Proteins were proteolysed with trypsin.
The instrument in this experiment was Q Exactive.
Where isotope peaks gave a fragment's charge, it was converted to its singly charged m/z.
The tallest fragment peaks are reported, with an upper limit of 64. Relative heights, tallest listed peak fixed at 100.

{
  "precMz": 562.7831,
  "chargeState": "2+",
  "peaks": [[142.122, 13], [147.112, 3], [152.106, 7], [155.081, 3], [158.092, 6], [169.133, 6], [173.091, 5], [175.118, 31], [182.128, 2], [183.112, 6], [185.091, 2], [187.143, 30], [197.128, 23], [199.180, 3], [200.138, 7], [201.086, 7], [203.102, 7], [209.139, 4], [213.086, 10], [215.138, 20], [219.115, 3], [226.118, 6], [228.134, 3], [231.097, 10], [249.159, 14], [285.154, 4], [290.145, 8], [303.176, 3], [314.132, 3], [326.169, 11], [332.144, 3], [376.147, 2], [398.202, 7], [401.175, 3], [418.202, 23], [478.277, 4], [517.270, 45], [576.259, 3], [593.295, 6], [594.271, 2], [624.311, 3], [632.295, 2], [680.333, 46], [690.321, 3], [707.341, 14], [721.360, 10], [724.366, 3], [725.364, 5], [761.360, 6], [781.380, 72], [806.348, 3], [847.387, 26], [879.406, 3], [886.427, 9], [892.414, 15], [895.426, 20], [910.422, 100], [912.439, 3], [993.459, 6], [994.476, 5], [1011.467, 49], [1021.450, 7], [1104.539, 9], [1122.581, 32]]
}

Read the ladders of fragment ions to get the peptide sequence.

The precursor has m/z 562.7831 and charge 2+, which gives a neutral mass of 1123.552 Da.

y series, C-terminal residue first, counted from water plus a proton (19.018):
y1 175.118: +156.100 = R
y2 290.145: +115.027 = D
y3 418.202: +128.057 = Q
y4 517.270: +99.068 = V
y5 680.333: +163.063 = Y
y6 781.380: +101.047 = T
y7 910.422: +129.042 = E
y8 1011.467: +101.045 = T
Step from the last y ion to MH+: 113.09 = L/I

Peptide matched to the spectrum: LTETYVQDR, computed mass 1123.551 Da. Caveat: nothing in these steps tells L from I.

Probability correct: 99%
Marked peaks: 910.422 (y7) | 781.380 (y6) | 1011.467 (y8) | 680.333 (y5) | 517.270 (y4) | 175.118 (y1) | 187.143 (a2) | 418.202 (y3) | 197.128 (b2-H2O) | 215.138 (b2) | 892.414 (y7-H2O) | 326.169 (b3-H2O) | 231.097 (TE internal) | 213.086 (TE-H2O internal) | 290.145 (y2) | 203.102 (TE-CO internal) | 200.138 (VQ-CO internal) | 158.092 (y1-NH3) | 993.459 (y8-H2O) | 314.132 (TET-H2O internal) | 401.175 (y3-NH3) | 332.144 (TET internal) | 228.134 (VQ internal)